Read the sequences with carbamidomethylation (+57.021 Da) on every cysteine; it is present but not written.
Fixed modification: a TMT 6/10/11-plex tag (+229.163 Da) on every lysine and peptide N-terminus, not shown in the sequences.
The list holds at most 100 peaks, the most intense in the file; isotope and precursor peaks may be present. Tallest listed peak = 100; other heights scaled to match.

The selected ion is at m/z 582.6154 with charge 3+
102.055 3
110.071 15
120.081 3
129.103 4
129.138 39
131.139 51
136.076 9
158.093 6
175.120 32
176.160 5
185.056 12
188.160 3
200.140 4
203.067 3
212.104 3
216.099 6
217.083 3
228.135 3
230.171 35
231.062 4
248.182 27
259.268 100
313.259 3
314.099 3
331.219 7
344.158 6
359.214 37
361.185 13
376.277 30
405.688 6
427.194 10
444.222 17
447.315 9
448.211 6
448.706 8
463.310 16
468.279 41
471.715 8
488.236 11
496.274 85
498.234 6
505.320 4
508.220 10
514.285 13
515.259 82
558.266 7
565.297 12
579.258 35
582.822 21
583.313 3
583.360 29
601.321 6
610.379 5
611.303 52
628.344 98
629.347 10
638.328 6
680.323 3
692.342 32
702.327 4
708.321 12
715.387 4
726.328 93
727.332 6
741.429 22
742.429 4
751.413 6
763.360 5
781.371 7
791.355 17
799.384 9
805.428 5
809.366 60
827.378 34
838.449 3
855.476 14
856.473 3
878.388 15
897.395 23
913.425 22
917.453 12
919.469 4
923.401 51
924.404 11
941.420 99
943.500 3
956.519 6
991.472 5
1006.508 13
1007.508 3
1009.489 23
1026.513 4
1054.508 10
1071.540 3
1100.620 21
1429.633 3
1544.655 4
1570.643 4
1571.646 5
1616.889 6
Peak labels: 102.055 [immonium E], 110.071 [immonium H], 129.138 [tag reporter], 131.139 [tag reporter], 158.093 [y1-NH3+], 175.120 [y1+], 200.140 [int. NI-CO], 203.067 [int. N(+0.98)D-CO], 216.099 [int. TN], 217.083 [int. DT], 228.135 [int. NI], 230.171 [cleaved tag], 231.062 [int. N(+0.98)D], 331.219 [a1+], 344.158 [y3-NH3+], 359.214 [b1+], 361.185 [y3+], 444.222 [y4-CH4SO+], 468.279 [a2+], 496.274 [b2+], 508.220 [y4+], 515.259 [y5-CH4SO+], 579.258 [y5+], 611.303 [b3+], 628.344 [y6-CH4SO+], 629.347 [y6-CH4SO+ isotope], 692.342 [y6+], 708.321 [b4-H2O+], 726.328 [b4+], 727.332 [b4+ isotope], 741.429 [y7-CH4SO+], 742.429 [y7-CH4SO+ isotope], 799.384 [a5+], 805.428 [y7+], 809.366 [b5-H2O+], 827.378 [b5+], 855.476 [y8-CH4SO+], 856.473 [y8-CH4SO+ isotope], 913.425 [a6+], 919.469 [y8+], 923.401 [b6-H2O+], 924.404 [b6-H2O+ isotope], 941.420 [b6+], 956.519 [y9-CH4SO+], 1026.513 [a7+], 1054.508 [b7+], 1071.540 [y10-CH4SO+]
First choice: EHN(+0.98)DTNILAM(+15.99)GER - very high
Mods: deamidation on N3 and oxidation on M10
Calculated mass: 1744.8253 Da
Error: -0.5 ppm
Intensity explained: 68%
Bonds covered: 11 of 12
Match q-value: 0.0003
Species: Bacillus subtilis
Precursor neutral mass: 1744.824 Da
Stretches of unproven order: G11-E12

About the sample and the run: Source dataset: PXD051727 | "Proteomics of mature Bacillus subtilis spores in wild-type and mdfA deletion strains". Sample species: Bacillus subtilis PY79. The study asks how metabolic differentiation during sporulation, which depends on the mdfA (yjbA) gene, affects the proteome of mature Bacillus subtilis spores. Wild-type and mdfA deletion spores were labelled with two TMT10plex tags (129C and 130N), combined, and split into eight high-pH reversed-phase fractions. The proteins underwent trypsin digestion. Measurements were performed with Orbitrap Fusion as the instrument.